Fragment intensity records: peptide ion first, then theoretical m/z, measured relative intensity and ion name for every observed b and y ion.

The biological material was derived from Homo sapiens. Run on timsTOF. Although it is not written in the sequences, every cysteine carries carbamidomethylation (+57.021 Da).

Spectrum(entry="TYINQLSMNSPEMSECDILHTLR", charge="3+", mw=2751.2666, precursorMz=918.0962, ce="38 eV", ms2=[(389.251, 47.2, "y3"), (620.304, 43.4, "b5"), (622.309, 54.7, "y10 2+"), (733.388, 50.9, "b6"), (844.393, 100.0, "y14 2+"), (867.505, 69.8, "y7"), (901.414, 79.2, "y15 2+"), (951.460, 35.8, "b8"), (1010.450, 67.9, "y17 2+"), (1066.992, 74.5, "y18 2+"), (1156.578, 66.0, "y9"), (1188.043, 62.3, "y20 2+"), (1243.610, 17.0, "y10"), (1244.585, 66.0, "y21 2+")])

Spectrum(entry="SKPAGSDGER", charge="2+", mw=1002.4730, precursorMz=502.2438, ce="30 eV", ms2=[(216.134, 65.1, "b2"), (313.187, 74.0, "b3"), (361.183, 41.8, "y3"), (441.246, 6.2, "b5"), (476.210, 36.3, "y4"), (563.242, 43.1, "y5"), (620.263, 100.0, "y6"), (691.301, 54.8, "y7"), (788.353, 74.7, "y8")])

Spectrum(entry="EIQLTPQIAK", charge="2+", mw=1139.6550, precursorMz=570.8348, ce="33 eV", ms2=[(331.234, 78.0, "y3"), (484.277, 100.0, "b4"), (556.345, 94.5, "y5"), (657.393, 82.4, "y6"), (770.477, 51.7, "y7"), (898.536, 67.0, "y8")])

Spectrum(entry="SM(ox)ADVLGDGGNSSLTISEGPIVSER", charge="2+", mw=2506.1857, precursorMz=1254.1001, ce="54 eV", ms2=[(391.194, 91.6, "y3"), (421.139, 54.9, "b4"), (757.420, 88.7, "y7"), (805.340, 74.7, "b8"), (973.495, 81.7, "y9"), (1086.579, 14.1, "y10"), (1187.627, 100.0, "y11"), (1300.711, 31.0, "y12")])

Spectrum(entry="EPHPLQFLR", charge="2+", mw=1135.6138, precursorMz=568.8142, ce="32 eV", ms2=[(364.162, 67.4, "b3"), (435.271, 68.1, "y3"), (563.330, 21.7, "y4"), (676.414, 29.7, "y5"), (702.357, 52.9, "b6"), (773.467, 100.0, "y6"), (849.425, 71.0, "b7"), (910.526, 15.2, "y7")])

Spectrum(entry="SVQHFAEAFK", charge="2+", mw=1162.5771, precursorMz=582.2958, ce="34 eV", ms2=[(365.218, 38.2, "y3"), (452.225, 37.4, "b4"), (565.298, 64.9, "y5"), (599.294, 100.0, "b5"), (670.331, 45.8, "b6"), (712.366, 46.6, "y6"), (799.373, 36.6, "b7"), (849.425, 32.1, "y7"), (870.410, 41.2, "b8"), (977.484, 29.0, "y8"), (1017.479, 42.0, "b9")])